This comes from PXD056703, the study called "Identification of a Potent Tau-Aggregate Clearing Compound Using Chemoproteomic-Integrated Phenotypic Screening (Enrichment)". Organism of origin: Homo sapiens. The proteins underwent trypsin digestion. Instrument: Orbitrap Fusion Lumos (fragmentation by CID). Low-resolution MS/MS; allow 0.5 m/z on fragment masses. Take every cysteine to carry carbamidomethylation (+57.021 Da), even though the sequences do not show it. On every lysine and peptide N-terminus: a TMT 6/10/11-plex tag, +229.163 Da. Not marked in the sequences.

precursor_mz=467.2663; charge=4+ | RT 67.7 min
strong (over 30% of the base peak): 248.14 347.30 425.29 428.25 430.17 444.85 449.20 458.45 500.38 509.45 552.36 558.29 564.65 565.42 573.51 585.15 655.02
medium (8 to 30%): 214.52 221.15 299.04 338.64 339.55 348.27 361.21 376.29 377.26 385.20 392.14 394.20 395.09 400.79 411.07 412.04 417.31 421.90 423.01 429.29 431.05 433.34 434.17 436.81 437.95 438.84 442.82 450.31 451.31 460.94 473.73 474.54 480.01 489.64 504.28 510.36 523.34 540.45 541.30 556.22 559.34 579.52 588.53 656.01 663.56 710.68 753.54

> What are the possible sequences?
1. LSQYQEPLHLPGVR, 99%

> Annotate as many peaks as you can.
y10^2 = 573.51 | y8^2 = 444.85 | y9^2 = 509.45 | y11^2 = 655.02 | y4 = 428.25 | b3 = 558.29 | b2 = 430.17 | b9^2 = 663.56 | y5-H2O = 523.34 | b3 M+1 = 559.34 | y4 M+1 = 429.29

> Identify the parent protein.
Propionyl-CoA carboxylase alpha chain, mitochondrial (PCCA, P05165), residues 417 to 430.

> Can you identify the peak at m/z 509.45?
The peak at m/z 509.45 belongs to y9^2, i.e. the last 9 residues (EPLHLPGVR), charge 2+.